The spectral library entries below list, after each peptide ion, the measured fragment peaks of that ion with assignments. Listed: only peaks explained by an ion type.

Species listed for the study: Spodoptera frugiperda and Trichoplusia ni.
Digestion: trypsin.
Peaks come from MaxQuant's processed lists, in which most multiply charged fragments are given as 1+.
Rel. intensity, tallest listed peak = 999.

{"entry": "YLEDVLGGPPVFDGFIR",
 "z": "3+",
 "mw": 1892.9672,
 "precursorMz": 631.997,
 "x": [120.081, 136.076, 175.119, 228.133, 245.076, 249.160, 277.155, 344.147, 358.164, 475.757, 492.296, 607.320, 620.296, 754.390, 847.421, 853.453, 950.514, 1047.565, 1161.600],
 "I": [106, 188, 54, 28, 45, 207, 111, 33, 40, 32, 346, 125, 43, 536, 216, 186, 999, 530, 149],
 "ann": ["imm F", "imm Y", "y1", "internal LGG", "internal ED", "a2", "b2", "internal EDV", "internal LED", "y8(2+)", "y4", "y5", "b5", "y6", "b8", "y7", "y8", "y9", "y11"]}
Probability correct: 99%

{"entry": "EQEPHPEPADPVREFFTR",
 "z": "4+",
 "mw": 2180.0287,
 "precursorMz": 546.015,
 "x": [175.119, 199.107, 207.123, 227.102, 235.119, 240.097, 241.080, 258.107, 284.124, 510.219, 570.306, 732.370, 829.348, 838.428, 1034.540, 1051.570, 1166.598, 1237.641, 1334.686, 1560.783, 2034.955],
 "I": [46, 41, 33, 15, 83, 73, 11, 12, 37, 26, 13, 14, 11, 10, 38, 999, 71, 52, 387, 588, 20],
 "ann": ["y1", "internal EP-28", "internal PH-28", "internal EP", "internal PH", "b2-18", "b2-17", "b2", "internal PAD", "internal PEPAD", "y4", "y12(2+)", "b7-18", "y6-17", "y8-17", "y8", "y9", "y10", "y11", "y13", "y17-17"]}
Probability correct: 99%

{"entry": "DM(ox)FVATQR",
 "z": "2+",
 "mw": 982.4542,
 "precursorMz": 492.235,
 "x": [120.081, 175.119, 199.072, 263.070, 286.152, 303.178, 346.141, 387.200, 392.128, 404.226, 410.138, 457.253, 458.238, 475.263, 509.205, 556.326, 574.331, 703.388, 704.372, 721.400],
 "I": [25, 78, 132, 427, 28, 29, 41, 27, 12, 93, 139, 15, 30, 611, 12, 10, 494, 10, 25, 999],
 "ann": ["imm F", "y1", "b2-64", "b2", "y2-17", "y2", "b3-64", "y3-17", "b3-18", "y3", "b3", "y4-18", "y4-17", "y4", "b4", "y5-18", "y5", "y6-18", "y6-17", "y6"]}
Probability correct: 99%

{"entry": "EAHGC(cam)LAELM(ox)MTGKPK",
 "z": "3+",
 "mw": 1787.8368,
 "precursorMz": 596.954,
 "x": [129.102, 173.093, 244.166, 404.704, 429.284, 461.256, 530.329, 661.371, 668.283, 739.324, 744.411, 808.401, 850.340, 868.357, 981.465],
 "I": [423, 110, 207, 111, 189, 206, 541, 627, 514, 550, 146, 478, 211, 999, 152],
 "ann": ["y1-18", "a2", "y2", "y7(2+)", "y4", "y8(2+)", "y5", "y6", "b6", "b7", "y7-64", "y7", "b8-18", "b8", "b9"]}
Probability correct: 95%